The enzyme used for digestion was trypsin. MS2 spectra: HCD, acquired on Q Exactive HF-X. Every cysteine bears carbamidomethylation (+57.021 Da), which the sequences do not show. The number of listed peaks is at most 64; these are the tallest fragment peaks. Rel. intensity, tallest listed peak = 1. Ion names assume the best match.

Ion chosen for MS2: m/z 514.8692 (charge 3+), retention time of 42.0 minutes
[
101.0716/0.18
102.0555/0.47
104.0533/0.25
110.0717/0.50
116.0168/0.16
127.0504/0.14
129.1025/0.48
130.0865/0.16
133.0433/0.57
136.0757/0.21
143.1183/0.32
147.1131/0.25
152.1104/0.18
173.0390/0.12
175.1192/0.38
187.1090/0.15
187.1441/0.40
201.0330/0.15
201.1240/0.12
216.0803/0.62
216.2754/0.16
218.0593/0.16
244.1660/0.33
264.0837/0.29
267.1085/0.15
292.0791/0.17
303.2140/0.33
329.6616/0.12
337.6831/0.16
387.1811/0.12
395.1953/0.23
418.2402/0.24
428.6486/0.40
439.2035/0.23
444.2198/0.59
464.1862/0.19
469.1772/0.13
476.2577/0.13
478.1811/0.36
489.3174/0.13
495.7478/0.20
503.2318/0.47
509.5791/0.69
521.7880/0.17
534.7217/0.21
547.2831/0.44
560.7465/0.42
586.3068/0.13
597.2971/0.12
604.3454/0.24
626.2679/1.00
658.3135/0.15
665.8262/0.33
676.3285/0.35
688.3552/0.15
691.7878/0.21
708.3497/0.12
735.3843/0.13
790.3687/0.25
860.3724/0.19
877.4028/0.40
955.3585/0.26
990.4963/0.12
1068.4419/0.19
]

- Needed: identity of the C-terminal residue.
  It is arginine (R).

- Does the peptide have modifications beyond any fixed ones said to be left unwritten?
  No.

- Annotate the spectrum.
  175.1192 y(1) | 337.6831 y(5)++ | 395.1953 y(6)++ | 503.2318 y(8)++ | 560.7465 y(9)++ | 626.2679 y(10)++ | 691.7878 y(11)++ | 292.0791 b(2) | 133.0433 a(1) | 264.0837 a(2) | 102.0555 immonium E | 104.0533 immonium M

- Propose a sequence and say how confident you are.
  CMMDTDDEVRDR
Confidence in the match: high
Likely co-fragmented peptide: CGQEEHDVLLSNEEDRK [z=4] - 147.1131 y(1) | 218.0593 b(2) | 303.2140 y(2) | 418.2402 y(3) | 547.2831 y(4) | 676.3285 y(5) | 790.3687 y(6) | 877.4028 y(7) | 955.3585 b(8) | 1068.4419 b(9)